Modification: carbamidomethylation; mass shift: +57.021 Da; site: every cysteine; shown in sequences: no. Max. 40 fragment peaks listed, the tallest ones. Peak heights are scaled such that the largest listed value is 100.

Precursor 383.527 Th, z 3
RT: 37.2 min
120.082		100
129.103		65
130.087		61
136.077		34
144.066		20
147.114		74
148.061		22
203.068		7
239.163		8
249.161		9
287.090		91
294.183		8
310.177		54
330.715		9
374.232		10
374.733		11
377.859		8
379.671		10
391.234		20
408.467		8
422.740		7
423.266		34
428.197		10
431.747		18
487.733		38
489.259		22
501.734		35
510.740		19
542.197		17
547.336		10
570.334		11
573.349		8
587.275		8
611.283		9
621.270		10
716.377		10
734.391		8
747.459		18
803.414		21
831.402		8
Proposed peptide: (ac)-EDDSIRPFK
ID confidence: 0.99
Explained intensity: 63%
From protein: Epoxide hydrolase 1 (EPHX1, P07099)
Location: 44-52
Precursor neutral mass: 1147.559 Da
Order not fixed by the main ion series: none
Peak annotations: 120.082 imm F | 129.103 y1-H2O | 130.087 y1-NH3 | 144.066 a1 | 147.114 y1 | 203.068 internal DS | 287.090 b2 | 294.183 y2 | 330.715 y5++ | 374.232 y6++ | 379.671 b6++ | 391.234 y3 | 422.740 y7-H2O++ | 428.197 b7++ | 431.747 y7++ | 489.259 y8++ | 501.734 b8++ | 547.336 y4 | 747.459 y6

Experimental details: The sample analysed here came from Homo sapiens. Digested with trypsin. Which fragmentation method? HCD.